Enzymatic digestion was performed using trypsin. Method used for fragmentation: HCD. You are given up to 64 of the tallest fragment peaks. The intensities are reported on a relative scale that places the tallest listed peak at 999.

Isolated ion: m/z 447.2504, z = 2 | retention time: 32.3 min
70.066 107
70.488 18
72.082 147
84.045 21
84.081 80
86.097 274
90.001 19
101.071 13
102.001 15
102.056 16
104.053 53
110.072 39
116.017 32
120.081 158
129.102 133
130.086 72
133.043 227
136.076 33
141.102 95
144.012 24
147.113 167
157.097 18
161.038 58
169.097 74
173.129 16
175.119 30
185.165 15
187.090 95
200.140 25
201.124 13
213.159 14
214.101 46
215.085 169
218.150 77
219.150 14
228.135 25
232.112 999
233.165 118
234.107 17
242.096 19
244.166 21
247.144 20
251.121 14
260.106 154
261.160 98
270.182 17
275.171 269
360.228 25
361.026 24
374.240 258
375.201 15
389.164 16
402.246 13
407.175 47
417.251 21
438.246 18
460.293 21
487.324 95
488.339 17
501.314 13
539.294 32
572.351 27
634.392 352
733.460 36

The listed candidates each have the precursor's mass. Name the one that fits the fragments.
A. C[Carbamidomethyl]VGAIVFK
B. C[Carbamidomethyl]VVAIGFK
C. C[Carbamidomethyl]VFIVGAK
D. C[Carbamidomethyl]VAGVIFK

It is C, C[Carbamidomethyl]VFIVGAK.

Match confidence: firm
Interpreted peaks:
a2: 232.112
y6: 634.392
imm L/I: 86.097
y3: 275.171
y4: 374.240
a1: 133.043
y1: 147.113
imm F: 120.081
b2: 260.106
imm V: 72.082
y1-18: 129.102
internal FI-28: 233.165
internal FI: 261.160
y5: 487.324
imm K-17: 84.081
y2: 218.150
y1-17: 130.086
b3: 407.175
y7: 733.460
y2-18: 200.140
internal VFI: 360.228
internal VGA: 228.135
y5^2: 244.166
internal FIVG: 417.251
internal VF: 247.144
b2-18: 242.096
internal VG: 157.097
precursor-18^2: 438.246
internal IVG: 270.182
b3-18: 389.164
internal IV-28: 185.165
internal IV: 213.159
internal VF-28: 219.150
y2-17: 201.124